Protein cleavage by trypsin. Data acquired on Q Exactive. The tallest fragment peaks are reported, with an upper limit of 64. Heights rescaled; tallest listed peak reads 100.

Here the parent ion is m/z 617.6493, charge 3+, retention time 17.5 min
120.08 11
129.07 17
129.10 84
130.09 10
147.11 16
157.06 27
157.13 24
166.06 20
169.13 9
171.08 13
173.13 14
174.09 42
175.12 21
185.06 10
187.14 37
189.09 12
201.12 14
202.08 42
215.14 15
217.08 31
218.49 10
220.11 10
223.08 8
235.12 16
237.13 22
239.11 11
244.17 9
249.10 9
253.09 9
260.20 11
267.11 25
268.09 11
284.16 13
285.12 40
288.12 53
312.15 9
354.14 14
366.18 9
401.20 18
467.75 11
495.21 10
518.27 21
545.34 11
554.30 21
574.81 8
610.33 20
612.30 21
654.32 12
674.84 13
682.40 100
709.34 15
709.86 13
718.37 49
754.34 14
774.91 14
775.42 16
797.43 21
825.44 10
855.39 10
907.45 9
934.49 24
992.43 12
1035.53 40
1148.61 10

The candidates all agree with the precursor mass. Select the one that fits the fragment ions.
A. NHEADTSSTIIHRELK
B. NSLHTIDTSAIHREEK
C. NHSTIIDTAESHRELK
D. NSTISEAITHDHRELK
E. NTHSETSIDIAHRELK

D

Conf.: 99%
Explained peaks: y5 682.40 | y1-H2O 129.10 | int(SEA) 288.12 | y12 2+ 718.37 | b2 202.08 | a2 174.09 | y8 1035.53 | b3-H2O 285.12 | int(TI-CO) 187.14 | int(SE) 217.08 | y7 934.49 | y8 2+ 518.27 | y6 797.43 | y10 2+ 610.33 | int(ISEA) 401.20 | y13 2+ isotope 775.42 | y1 147.11 | int(TI) 215.14 | int(IS-CO) 173.13 | int(IS) 201.12 | y13 2+ 774.91 | y12-NH3 2+ 709.86 | int(ST-H2O) 171.08 | y11 2+ 674.84 | int(ST) 189.09 | int(TH) 239.11 | y4 545.34 | y7 2+ 467.75 | y2 260.20 | y9 1148.61 | y1-NH3 130.09 | b2-NH3 185.06 | y14 2+ 825.44 | int(HD) 253.09 | y9 2+ 574.81